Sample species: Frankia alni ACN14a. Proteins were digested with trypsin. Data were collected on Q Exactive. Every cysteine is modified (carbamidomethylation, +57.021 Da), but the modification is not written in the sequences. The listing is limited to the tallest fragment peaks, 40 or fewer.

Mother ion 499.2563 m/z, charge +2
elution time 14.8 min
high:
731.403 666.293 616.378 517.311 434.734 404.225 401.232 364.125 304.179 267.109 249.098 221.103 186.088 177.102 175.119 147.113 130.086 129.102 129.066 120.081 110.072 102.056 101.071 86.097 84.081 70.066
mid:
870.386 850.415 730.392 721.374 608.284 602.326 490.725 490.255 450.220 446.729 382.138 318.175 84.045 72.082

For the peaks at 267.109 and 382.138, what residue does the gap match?
Between the peaks lies a gap of 115.029, matching aspartate (D), for which the residue mass is 115.027.

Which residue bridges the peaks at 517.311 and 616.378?
The peaks are 99.067 apart, matching valine (V) with residue mass 99.068.

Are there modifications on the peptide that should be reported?
Modifications to report: none.

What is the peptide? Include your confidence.
EHDVLAASR (almost certain, 99%)

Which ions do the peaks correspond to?
72.082 -> V immonium, 84.045 -> E-H2O immonium, 86.097 -> L/I immonium, 102.056 -> a_1, 110.072 -> H immonium, 175.119 -> y_1, 249.098 -> b_2-H2O, 267.109 -> b_2, 364.125 -> b_3-H2O, 382.138 -> b_3, 404.225 -> y_4, 434.734 -> y_8²⁺, 490.255 -> prec-H2O²⁺, 517.311 -> y_5, 616.378 -> y_6, 731.403 -> y_7
Further peaks fit a co-eluting peptide: GAGFSETSDK, 2+, precursor 499.73. Ions: 129.066 -> b_2, 147.113 -> y_1, 186.088 -> b_3, 450.220 -> y_4, 666.293 -> y_6, 870.386 -> y_8